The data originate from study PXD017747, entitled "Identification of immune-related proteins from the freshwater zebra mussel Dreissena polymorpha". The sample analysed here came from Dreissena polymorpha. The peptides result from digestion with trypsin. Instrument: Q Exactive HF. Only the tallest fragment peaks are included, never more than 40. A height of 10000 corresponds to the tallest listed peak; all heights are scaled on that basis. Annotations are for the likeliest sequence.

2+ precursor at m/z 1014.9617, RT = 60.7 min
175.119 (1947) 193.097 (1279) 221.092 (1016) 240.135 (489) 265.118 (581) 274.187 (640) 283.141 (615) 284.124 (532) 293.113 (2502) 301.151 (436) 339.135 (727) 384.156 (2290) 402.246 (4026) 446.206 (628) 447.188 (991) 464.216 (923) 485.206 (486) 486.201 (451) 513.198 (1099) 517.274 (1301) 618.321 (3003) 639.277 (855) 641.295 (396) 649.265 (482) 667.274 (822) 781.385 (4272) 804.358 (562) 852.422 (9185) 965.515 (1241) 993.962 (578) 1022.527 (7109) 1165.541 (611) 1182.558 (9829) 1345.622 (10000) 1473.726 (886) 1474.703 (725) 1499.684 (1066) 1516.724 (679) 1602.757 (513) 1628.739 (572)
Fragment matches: {"y1": 175.119, "a2": 193.097, "b2": 221.092, "internal YT": 265.118, "y2": 274.187, "internal EK[Carbamyl]-H2O": 283.141, "internal YE": 293.113, "internal EK[Carbamyl]": 301.151, "b3": 384.156, "y3": 402.246, "internal YEK[Carbamyl]-H2O": 446.206, "internal YEK[Carbamyl]": 464.216, "a4": 485.206, "b4": 513.198, "y4": 517.274, "y5": 618.321, "b5-NH3": 667.274, "y6": 781.385, "y7": 852.422, "y8": 965.515, "y9": 1022.527, "y10-NH3": 1165.541, "y10": 1182.558, "y11": 1345.622, "y12-NH3": 1499.684, "y12": 1516.724, "y13-NH3": 1628.739}
Putative peptide: GYYEK[Carbamyl]YC[Carbamidomethyl]GIAYTDQVR (fairly confident, 90%)
Modified residues: carbamylation on K5 and carbamidomethylation on C7
Molecular formula: C90H129N23O29S
Calculated mass: 2027.9047 Da
Intensity explained: 89%
Bond coverage: 14 of 15
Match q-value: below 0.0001
Source protein: Uncharacterized protein (DPMN_121836, A0A9D4GNJ1)
Protein's organism: Dreissena polymorpha
Measured neutral mass: 2027.909 Da